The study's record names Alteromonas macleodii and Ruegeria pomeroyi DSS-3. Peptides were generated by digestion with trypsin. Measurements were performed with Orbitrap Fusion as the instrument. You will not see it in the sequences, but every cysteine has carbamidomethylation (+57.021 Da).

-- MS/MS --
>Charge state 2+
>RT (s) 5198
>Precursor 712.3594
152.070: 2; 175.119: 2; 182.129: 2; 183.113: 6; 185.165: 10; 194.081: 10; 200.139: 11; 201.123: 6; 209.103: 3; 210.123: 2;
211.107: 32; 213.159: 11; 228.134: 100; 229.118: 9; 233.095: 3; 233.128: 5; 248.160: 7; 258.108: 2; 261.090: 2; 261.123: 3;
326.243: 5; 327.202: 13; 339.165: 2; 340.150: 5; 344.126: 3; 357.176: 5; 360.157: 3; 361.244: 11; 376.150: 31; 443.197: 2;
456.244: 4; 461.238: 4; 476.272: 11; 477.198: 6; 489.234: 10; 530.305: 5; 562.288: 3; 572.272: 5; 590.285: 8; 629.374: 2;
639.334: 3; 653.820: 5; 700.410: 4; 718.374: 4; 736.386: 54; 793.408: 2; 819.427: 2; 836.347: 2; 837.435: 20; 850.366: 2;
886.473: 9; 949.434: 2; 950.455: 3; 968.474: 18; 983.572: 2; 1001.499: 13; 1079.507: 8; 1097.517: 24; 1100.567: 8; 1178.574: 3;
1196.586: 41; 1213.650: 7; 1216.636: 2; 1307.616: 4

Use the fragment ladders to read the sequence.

The precursor is at m/z 712.3594, its charge is 2+, and its neutral mass is 1422.704 Da.

In the y series, reading runs from the C-terminus and begins at water plus a proton (19.018):
y2 248.160: +229.142 = a gap consistent with K + T
y3 361.244: +113.084 = L/I
y4 476.272: +115.028 = D
y5 639.334: +163.062 = Y
y6 736.386: +97.052 = P
y7 837.435: +101.049 = T
y8 968.474: +131.039 = M
y9 1097.517: +129.043 = E
y10 1196.586: +99.069 = V
The whole peptide (MH+) lies 227.13 above the last y ion, matching a gap consistent with A + R, or L/I + N, or Q + V

The b-ion series, read from the N-terminus, with a start of 1.007 (one proton):
b2 228.134: +227.127 = a gap consistent with A + R, or L/I + N, or Q + V
b3 327.202: +99.068 = V
b4 456.244: +129.042 = E

Result: <227.127>VEMTPYDL<229.142>, incomplete where a mass is shown. Each L may be isoleucine.

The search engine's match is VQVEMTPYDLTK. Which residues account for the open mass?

The gap of 227.127 is VQ, calculated 227.127.
The gap of 229.142 is TK, calculated 229.143.
The peptide's calculated mass is 1422.706 Da.

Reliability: high, 99%
Peak annotations: {"a2+": 200.139, "internal VE-CO": 201.123, "b2-H2O+": 210.123, "b2-NH3+": 211.107, "b2+": 228.134, "internal VE": 229.118, "internal MT": 233.095, "internal PY-CO": 233.128, "y2+": 248.160, "internal EM": 261.090, "internal PY": 261.123, "b3+": 327.202, "internal QVE-H2O": 339.165, "internal QVE": 357.176, "internal VEM": 360.157, "y3+": 361.244, "internal PYD": 376.150, "b4+": 456.244, "y4+": 476.272, "internal TPYD": 477.198, "internal PYDL": 489.234, "y10-NH3++": 590.285, "y5+": 639.334, "y11-H2O++": 653.820, "y6-H2O+": 718.374, "y6+": 736.386, "y7-H2O+": 819.427, "y7+": 837.435, "y8-H2O+": 950.455, "y8+": 968.474, "y9-H2O+": 1079.507, "y9+": 1097.517, "y10-H2O+": 1178.574, "y10+": 1196.586, "y11-NH3+": 1307.616}